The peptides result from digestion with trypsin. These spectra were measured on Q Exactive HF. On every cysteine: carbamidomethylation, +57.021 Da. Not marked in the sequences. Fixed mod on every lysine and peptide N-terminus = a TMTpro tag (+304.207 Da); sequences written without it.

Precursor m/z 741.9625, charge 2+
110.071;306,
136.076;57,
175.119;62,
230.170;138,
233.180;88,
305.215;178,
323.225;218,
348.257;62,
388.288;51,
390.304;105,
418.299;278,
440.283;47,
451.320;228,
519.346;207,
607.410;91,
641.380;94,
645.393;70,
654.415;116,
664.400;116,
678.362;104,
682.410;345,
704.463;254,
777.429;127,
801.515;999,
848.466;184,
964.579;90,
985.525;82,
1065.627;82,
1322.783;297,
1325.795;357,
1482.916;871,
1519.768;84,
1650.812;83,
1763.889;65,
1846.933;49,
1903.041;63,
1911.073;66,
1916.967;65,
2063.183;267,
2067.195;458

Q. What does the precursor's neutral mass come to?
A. Result 1481.910 Da; calc: (m/z − 1.00728) × 2.

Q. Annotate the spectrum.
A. 451.320 y1 +K | 607.410 y3 +GV | 704.463 y4 +P | 801.515 y5 +P | 964.579 y6 +Y | 1065.627 y7 +T | 418.299 b1 +I | 519.346 b2 +T | 682.410 b3 +Y | 664.400 b3-H2O | 390.304 a1 | 654.415 a3 | 1482.916 p | 136.076 Imm-Y | 305.215 tag ion

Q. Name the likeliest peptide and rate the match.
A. ITYPPGVK
How sure: confident, 99%

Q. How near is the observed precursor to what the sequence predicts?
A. Compared with the calculated m/z (741.9624), the error amounts to +0.1 ppm.

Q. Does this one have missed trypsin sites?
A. The peptide contains none.

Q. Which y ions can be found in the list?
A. y1, y3, y4, y5, y6 and y7.